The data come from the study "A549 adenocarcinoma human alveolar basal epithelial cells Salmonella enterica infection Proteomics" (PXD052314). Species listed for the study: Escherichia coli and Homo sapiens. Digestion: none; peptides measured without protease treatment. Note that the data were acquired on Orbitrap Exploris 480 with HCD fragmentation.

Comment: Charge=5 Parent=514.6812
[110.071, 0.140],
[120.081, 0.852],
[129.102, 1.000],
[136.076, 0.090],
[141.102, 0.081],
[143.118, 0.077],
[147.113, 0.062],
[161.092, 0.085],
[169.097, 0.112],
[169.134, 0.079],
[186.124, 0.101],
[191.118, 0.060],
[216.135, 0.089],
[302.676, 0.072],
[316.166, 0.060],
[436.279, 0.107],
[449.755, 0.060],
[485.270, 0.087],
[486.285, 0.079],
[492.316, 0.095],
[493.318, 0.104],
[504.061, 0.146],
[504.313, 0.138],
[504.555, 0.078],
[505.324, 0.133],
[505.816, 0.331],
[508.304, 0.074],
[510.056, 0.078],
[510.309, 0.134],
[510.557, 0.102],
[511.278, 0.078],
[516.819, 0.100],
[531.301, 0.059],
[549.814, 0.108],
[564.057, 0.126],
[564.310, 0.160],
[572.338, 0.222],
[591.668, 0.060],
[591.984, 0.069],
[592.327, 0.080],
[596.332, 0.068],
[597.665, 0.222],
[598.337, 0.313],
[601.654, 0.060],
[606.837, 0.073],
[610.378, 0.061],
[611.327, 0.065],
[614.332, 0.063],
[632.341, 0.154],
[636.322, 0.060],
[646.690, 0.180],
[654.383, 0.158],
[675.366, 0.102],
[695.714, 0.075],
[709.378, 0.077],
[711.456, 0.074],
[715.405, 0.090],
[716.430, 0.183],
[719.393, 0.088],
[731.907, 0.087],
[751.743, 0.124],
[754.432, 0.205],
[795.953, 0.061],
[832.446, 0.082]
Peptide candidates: {"TSKPAFFAEKLHQAMKGVGTRHK": "confident"}
PTMs: none
Precursor error: -2.0 ppm
Bonds covered: 12 of 22
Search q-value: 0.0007
Taxon: Homo sapiens
Neutral mass: 2568.370 Da
Peak identities: 147.113 y1, 598.337 y5, 754.432 y7, 606.837 y11 2+, 675.366 y12 2+, 731.907 y13 2+, 795.953 y14 2+, 597.665 y16 3+, 646.690 y17 3+, 695.714 y18 3+, 719.393 y19 3+, 751.743 y20 3+, 485.270 b5, 632.341 b6, 129.102 y1-H2O, 614.332 b6-H2O, 832.446 b8-H2O, 161.092 a2, 511.278 precursor-NH3 5+, 316.166 int(PAF), 110.071 immonium H, 120.081 immonium F